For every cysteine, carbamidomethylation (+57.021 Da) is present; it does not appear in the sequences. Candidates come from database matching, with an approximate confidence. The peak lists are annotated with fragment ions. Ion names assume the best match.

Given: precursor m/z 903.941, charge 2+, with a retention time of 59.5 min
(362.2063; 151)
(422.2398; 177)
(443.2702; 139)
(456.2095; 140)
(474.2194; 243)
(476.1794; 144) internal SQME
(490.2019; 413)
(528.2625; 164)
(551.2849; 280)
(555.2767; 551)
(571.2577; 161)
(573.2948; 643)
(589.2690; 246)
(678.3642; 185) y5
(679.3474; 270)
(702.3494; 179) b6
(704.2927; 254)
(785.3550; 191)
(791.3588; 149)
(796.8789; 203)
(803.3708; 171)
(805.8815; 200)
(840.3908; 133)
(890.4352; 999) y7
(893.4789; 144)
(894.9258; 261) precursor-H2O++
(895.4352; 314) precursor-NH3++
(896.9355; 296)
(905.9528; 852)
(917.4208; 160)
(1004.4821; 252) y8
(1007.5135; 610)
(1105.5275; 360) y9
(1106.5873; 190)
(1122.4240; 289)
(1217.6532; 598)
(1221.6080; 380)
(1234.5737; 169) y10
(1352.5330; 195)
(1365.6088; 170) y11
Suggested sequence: ILSQMETNPDFDQLR
Probability: 90%
Lower-ranked matches: -
PTMs: none | Elemental formula: C77H123N21O27S | Monoisotopic mass: 1805.8618 Da | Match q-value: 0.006

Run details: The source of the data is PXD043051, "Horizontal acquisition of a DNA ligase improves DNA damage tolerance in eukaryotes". Material from Adineta vaga was analysed. The sample: material: whole animal soluble protein extract. Protease used: trypsin. Tandem mass spectra were obtained on timsTOF Pro.